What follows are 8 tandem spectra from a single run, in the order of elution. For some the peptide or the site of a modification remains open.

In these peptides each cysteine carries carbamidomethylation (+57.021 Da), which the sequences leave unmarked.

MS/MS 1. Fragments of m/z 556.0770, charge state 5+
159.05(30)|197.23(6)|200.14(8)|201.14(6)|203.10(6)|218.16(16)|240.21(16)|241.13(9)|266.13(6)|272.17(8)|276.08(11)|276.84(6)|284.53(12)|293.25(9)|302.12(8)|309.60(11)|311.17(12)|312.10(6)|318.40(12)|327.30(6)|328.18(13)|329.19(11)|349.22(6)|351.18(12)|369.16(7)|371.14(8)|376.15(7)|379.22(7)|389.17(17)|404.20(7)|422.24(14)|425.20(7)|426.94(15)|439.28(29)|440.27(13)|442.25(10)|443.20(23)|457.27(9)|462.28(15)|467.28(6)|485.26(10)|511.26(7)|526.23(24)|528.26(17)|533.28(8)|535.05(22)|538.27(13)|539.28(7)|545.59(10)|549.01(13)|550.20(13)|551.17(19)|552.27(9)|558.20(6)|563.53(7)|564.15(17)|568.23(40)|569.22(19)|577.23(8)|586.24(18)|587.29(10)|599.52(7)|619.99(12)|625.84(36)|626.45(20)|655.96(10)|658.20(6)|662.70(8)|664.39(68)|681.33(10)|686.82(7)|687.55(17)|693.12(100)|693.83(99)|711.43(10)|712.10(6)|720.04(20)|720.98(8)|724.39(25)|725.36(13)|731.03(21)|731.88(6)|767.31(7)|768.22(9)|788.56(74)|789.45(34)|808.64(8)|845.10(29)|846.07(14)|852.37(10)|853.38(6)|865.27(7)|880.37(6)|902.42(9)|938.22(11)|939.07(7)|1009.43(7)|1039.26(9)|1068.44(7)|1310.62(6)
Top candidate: EKAQELSDWIHQLESEKFDLMAK with an M+1 precursor
Match confidence: likely, 70%
Runners-up: EKAQELSDWIHQ(deam)LESEKFDLMAK (unlikely, 10%); another sequence or form (unlikely, 20%)
Deamidation and a 13C precursor both add about 1 Da.
Annotation, taking the likeliest candidate: 159.05 immonium W, 200.14 y2-H2O, 218.16 y2, 240.21 b2-H2O, 311.17 b3-H2O, 349.22 y3, 426.94 y7++, 439.28 b4-H2O, 457.27 b4, 462.28 y4, 568.23 b5-H2O, 569.22 b5-H2O isotope, 577.23 y5, 586.24 b5, 599.52 y10++, 625.84 y15+++, 655.96 y11++, 664.39 y16+++, 681.33 b6-H2O, 693.12 y17+++, 720.04 y12++, 724.39 y6, 725.36 y6 isotope, 731.03 y18+++, 788.56 y13++, 845.10 y14++, 852.37 y7, 853.38 y7 isotope, 938.22 y15++, 1039.26 y17++, 1068.44 y9, 1310.62 y11

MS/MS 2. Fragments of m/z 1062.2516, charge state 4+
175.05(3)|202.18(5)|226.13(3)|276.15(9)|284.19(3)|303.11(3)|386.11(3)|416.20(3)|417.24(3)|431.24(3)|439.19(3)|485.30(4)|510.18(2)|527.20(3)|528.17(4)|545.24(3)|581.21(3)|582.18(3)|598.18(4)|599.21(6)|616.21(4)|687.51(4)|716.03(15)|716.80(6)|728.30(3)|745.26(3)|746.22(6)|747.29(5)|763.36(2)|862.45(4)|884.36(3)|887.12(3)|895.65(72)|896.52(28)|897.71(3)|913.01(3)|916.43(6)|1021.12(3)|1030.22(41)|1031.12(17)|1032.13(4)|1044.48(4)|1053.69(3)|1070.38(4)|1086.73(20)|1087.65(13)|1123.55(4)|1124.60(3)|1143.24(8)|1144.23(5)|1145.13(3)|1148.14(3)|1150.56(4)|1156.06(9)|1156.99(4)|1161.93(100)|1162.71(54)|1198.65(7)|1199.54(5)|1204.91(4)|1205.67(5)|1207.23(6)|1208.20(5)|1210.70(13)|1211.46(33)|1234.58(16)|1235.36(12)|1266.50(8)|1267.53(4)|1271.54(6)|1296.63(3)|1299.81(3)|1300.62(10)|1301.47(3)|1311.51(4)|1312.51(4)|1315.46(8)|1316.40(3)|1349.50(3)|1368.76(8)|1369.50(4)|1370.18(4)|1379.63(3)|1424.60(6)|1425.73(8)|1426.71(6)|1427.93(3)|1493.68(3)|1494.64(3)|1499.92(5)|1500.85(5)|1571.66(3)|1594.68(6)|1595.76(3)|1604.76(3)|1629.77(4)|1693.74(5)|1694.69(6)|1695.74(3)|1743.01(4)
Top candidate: SNTGGQAFPQCVFDHWQILPGDPFDNSSRPSQVVAETR with an M+1 precursor
Match confidence: possible, 55%
Runners-up: SNTGGQAFPQCVFDHWQ(deam)ILPGDPFDNSSRPSQVVAETR (unlikely, 25%); another sequence or form (unlikely, 20%)
Annotation, taking the likeliest candidate: 175.05 y1, 202.18 b2, 276.15 y2, 303.11 b3, 417.24 b5, 527.20 b6-H2O, 528.17 b6-NH3, 545.24 b6, 599.21 b7-NH3, 616.21 b7, 716.03 y13++, 763.36 b8, 895.65 y16++, 1030.22 y19++, 1086.73 y20++ or y28+++, 1143.24 y21++, 1161.93 y30+++, 1207.23 y22++, 1210.70 y31+++, 1234.58 y32+++, 1300.62 y23++, 1368.76 y24++

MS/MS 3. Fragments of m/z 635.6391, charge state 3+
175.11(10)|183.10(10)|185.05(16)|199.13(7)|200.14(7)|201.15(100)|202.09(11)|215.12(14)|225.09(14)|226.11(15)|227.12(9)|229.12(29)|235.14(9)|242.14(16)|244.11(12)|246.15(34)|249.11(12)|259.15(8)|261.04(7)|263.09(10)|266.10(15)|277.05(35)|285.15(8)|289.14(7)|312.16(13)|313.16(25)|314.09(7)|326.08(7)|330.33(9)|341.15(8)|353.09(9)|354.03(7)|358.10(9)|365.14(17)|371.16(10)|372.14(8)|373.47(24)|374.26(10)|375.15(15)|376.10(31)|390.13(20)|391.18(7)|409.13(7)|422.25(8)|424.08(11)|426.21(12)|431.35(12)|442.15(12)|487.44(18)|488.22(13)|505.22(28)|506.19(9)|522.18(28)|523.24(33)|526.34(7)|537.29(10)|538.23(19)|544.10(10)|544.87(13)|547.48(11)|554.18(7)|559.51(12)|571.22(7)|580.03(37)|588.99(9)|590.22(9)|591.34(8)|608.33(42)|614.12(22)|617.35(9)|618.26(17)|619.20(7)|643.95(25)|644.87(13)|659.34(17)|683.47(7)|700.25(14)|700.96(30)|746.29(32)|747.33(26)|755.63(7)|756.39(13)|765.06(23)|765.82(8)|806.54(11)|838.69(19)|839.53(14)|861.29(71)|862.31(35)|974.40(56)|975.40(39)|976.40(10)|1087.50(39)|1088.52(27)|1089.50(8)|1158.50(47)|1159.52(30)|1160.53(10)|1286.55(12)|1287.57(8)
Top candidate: DLM(ox)ELQ(deam)ALIDSHFEAR
Match confidence: possible, 50%
Runners-up: another sequence or form (possible, 50%)
Annotation: 175.11 y1, 201.15 a2, 229.12 b2, 246.15 y2, 330.33 y5++, 358.10 b3-H2O or y3-NH3, 375.15 y3, 376.10 b3, 431.35 y7++, 505.22 b4 or y4-NH3, 522.18 y4, 523.24 b9++, 580.03 y10++, 590.22 a5, 618.26 b5, 619.20 b5 isotope, 659.34 y5, 683.47 b12-H2O++, 700.96 y12++, 746.29 y6, 861.29 y7, 862.31 y7 isotope, 974.40 y8, 975.40 y8 isotope, 1087.50 y9, 1088.52 y9 isotope, 1158.50 y10

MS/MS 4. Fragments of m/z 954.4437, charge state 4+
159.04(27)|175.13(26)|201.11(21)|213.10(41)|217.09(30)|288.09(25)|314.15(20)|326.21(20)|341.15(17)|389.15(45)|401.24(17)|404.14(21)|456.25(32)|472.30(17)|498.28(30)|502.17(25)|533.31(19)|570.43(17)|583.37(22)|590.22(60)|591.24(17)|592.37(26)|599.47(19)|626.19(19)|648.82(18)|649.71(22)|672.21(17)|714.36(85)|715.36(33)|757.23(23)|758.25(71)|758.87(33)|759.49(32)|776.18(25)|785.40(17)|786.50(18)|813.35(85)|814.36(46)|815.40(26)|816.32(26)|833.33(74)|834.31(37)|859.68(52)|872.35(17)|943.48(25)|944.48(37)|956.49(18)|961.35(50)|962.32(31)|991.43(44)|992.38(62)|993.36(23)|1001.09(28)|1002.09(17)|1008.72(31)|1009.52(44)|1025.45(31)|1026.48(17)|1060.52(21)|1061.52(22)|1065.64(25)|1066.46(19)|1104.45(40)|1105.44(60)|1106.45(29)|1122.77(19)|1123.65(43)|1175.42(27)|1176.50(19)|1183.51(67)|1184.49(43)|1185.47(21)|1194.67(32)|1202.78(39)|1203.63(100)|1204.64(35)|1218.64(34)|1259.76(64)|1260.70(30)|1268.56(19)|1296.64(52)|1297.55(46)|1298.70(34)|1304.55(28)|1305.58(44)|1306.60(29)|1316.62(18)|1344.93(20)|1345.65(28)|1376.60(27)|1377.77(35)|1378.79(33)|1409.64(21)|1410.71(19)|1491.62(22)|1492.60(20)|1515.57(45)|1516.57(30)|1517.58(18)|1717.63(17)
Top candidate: IMRPTDVPDTGLLCDLLWSDPDKDVQ(deam)GWGENDR
Match confidence: likely, 70%
Runners-up: IMRPTDVPDTGLLCDLLWSDPDKDVQGWGENDR with an M+1 precursor (unlikely, 5%); another sequence or form (unlikely, 25%)
Deamidation and a 13C precursor both add about 1 Da.
Annotation, taking the likeliest candidate: 159.04 immonium W, 175.13 y1, 201.11 b3++, 217.09 a2, 401.24 b3, 404.14 y3, 498.28 b4, 533.31 y4, 590.22 y5, 591.24 y5 isotope, 592.37 b11++, 648.82 b12++, 714.36 b6, 715.36 b6 isotope, 758.87 y13++, 776.18 y6, 785.40 b14++ or a7, 813.35 b7, 814.36 b7 isotope, 816.32 y7-NH3 or y14++, 833.33 y7, 834.31 y7 isotope, 962.32 y8, 1009.52 y17++, 1025.45 b9, 1026.48 b9 isotope, 1061.52 y9, 1123.65 y19++, 1176.50 y10, 1183.51 b11, 1184.49 b11 isotope, 1203.63 y20++, 1296.64 b12, 1297.55 b12 isotope, 1304.55 y11, 1316.62 y22++, 1377.77 b24++, 1409.64 b13, 1410.71 b13 isotope, 1491.62 b26++

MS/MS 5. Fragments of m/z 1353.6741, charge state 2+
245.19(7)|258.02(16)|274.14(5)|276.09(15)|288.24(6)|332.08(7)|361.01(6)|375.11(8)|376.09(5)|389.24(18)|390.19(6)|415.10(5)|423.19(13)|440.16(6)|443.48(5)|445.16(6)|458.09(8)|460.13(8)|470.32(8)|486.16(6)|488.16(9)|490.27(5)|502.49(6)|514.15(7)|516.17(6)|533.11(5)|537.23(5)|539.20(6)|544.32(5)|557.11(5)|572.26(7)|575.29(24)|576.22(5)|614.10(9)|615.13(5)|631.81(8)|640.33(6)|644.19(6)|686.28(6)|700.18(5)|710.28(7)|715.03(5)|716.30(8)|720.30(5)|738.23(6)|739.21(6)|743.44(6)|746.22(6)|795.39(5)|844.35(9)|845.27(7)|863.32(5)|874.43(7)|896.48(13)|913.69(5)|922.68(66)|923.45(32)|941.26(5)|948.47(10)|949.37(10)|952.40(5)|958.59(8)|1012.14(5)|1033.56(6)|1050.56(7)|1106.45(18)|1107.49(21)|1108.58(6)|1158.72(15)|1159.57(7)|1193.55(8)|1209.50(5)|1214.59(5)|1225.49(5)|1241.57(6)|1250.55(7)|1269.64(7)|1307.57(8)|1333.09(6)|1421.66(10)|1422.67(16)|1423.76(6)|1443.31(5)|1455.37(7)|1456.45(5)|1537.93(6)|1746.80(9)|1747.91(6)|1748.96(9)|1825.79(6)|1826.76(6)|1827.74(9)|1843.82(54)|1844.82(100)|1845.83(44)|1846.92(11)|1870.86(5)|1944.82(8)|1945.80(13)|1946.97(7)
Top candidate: GSMLVSWTPPLDN(deam)GGSPITGYWLEK
Match confidence: likely, 80%
Runners-up: GSMLVSWTPPLDNGGSPITGYWLEK with an M+1 precursor (unlikely, 5%)
Deamidation and a 13C precursor both add about 1 Da.
Taxon: Homo sapiens
Annotation, taking the likeliest candidate: 258.02 b3-H2O, 276.09 b3 or y2, 389.24 y3 or b4, 460.13 a5, 470.32 b5-H2O, 488.16 b5, 575.29 b6 or y4, 720.30 y5-H2O, 738.23 y5, 743.44 b7-H2O, 795.39 y6, 844.35 b8-H2O, 874.43 y16++, 896.48 y7, 922.68 y17++, 1106.45 y9, 1193.55 y10, 1250.55 y11, 1307.57 y12, 1422.67 y13, 1423.76 y13 isotope, 1827.74 y17-NH3, 1844.82 y17, 1845.83 y17 isotope, 1945.80 y18, 1946.97 y18 isotope

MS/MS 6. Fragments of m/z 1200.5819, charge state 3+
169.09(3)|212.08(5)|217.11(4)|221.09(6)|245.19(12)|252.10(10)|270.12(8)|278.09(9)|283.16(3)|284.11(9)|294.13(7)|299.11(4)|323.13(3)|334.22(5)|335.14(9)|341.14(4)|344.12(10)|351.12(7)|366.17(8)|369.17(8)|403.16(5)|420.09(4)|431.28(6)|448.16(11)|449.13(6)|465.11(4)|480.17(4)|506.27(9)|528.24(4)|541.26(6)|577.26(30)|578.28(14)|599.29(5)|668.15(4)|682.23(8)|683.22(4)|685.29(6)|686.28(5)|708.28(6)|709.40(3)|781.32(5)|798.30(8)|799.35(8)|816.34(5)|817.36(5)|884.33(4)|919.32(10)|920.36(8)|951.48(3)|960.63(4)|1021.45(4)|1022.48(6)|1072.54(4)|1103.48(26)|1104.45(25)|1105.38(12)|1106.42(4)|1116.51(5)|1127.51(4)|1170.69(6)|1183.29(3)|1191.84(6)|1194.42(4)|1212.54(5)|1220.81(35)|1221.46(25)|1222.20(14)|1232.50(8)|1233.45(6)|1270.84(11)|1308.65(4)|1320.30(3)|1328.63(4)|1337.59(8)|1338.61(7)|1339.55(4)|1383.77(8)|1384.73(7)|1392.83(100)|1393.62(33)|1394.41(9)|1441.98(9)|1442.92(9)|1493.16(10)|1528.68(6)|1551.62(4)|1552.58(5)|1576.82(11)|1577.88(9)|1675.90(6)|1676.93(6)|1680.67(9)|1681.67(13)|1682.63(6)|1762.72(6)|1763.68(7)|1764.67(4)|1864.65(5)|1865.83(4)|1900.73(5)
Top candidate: IGYNPATVPFVPISGWHGDNMLEPSPN(deam)MPWFK
Match confidence: likely, 70%
Runners-up: IGYNPATVPFVPISGWHGDN(deam)MLEPSPNMPWFK (unlikely, 15%); another sequence or form (unlikely, 15%)
Same sequence; the site is what is uncertain.
Taxon: Homo sapiens
Annotation, taking the likeliest candidate: 294.13 y2, 334.22 b3, 448.16 b4, 480.17 y3, 528.24 b5-NH3, 577.26 y4, 578.28 y4 isotope, 599.29 b6-NH3, 708.28 y5, 709.40 y5 isotope, 798.30 b8-H2O, 816.34 b8, 919.32 b17++, 1072.54 y18++, 1127.51 b21++, 1220.81 y21++, 1270.84 y22++, 1328.63 y11-H2O, 1383.77 y24-H2O++, 1392.83 y24++, 1441.98 y25++, 1493.16 y26++, 1576.82 y28++, 1900.73 y16

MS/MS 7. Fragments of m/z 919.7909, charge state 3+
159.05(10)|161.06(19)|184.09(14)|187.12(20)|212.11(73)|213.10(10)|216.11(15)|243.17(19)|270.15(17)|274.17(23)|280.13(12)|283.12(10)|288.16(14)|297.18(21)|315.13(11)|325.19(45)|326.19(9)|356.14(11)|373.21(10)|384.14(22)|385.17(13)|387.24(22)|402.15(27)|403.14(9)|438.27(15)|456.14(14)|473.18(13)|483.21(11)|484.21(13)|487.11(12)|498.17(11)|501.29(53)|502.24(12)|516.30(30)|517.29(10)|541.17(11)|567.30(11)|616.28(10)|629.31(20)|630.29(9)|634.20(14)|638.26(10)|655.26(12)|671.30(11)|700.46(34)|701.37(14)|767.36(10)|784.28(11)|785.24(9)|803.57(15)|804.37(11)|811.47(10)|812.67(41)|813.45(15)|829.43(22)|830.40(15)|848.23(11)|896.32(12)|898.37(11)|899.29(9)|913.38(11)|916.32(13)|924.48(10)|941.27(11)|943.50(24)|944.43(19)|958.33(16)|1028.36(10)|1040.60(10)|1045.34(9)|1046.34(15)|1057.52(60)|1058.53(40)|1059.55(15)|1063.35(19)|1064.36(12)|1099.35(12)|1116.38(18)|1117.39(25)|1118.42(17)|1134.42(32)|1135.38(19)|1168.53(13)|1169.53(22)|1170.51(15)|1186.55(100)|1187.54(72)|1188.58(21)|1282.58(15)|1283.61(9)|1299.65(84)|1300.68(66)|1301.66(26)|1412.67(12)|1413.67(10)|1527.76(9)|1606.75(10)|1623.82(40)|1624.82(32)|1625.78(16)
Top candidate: not identified

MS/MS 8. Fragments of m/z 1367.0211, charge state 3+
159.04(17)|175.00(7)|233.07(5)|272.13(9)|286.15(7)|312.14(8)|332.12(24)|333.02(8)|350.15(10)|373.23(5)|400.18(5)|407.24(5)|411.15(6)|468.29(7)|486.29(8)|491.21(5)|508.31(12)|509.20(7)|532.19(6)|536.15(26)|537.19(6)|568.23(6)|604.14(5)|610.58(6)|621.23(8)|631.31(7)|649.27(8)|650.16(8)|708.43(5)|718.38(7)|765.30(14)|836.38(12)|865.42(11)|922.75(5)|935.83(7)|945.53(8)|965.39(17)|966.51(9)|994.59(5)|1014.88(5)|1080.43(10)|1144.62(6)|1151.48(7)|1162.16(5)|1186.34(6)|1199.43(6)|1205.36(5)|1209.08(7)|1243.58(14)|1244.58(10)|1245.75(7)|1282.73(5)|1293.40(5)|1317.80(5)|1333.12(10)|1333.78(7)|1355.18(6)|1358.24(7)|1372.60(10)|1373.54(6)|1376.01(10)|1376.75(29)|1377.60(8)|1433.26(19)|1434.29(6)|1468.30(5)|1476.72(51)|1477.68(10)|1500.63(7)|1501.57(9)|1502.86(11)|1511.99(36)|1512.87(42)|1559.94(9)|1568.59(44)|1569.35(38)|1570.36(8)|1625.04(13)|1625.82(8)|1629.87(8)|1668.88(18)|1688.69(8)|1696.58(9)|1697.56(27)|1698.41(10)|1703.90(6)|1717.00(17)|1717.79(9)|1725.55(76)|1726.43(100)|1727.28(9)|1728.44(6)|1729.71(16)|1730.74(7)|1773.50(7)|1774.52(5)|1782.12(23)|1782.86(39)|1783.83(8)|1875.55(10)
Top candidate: YSVWIGGSILASLSTFQ(deam)QMWITKQEYDEAGPSIVHR
Match confidence: likely, 70%
Runners-up: YSVWIGGSILASLSTFQQ(deam)MWITKQEYDEAGPSIVHR (unlikely, 20%); YSVWIGGSILASLSTFQQMWITKQ(deam)EYDEAGPSIVHR (unlikely, 5%)
Same sequence; the site is what is uncertain.
Taxon: Homo sapiens
Annotation, taking the likeliest candidate: 159.04 immonium W, 175.00 y1, 233.07 b2-H2O, 312.14 y2, 332.12 b3-H2O, 350.15 b3, 411.15 y3, 536.15 b4, 537.19 b4 isotope, 621.23 a5, 631.31 b5-H2O, 649.27 b5, 708.43 y6, 765.30 y7, 836.38 y8, 865.42 y15++, 965.39 y9, 966.51 y9 isotope, 1014.88 y17++, 1080.43 y10, 1144.62 y19++, 1209.08 y20++, 1243.58 y11, 1244.58 y11 isotope, 1282.73 y21++, 1333.12 y22++, 1355.18 b24-H2O++, 1372.60 y12, 1373.54 y12 isotope, 1376.75 y23++, 1433.26 y24++, 1476.72 y25++, 1500.63 y13, 1511.99 y26++, 1568.59 y27++, 1625.04 y28++, 1668.88 y29++, 1688.69 y30-NH3++ or y30-H2O++, 1697.56 y30++, 1717.00 y31-H2O++, 1725.55 y31++, 1729.71 y15, 1730.74 y15 isotope, 1782.86 y32++, 1875.55 y33++

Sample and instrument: Sample: Homo sapiens. Recorded for this sample: material: skeletal muscle biopsy; clinical group: healthy (no neuromuscular disorder); extract: whole tissue protein lysate, tryptic digest. Digest: trypsin. The instrument in this experiment was Orbitrap Fusion Lumos; ions were fragmented by HCD. The fragment scans are low resolution (about ±0.5 m/z).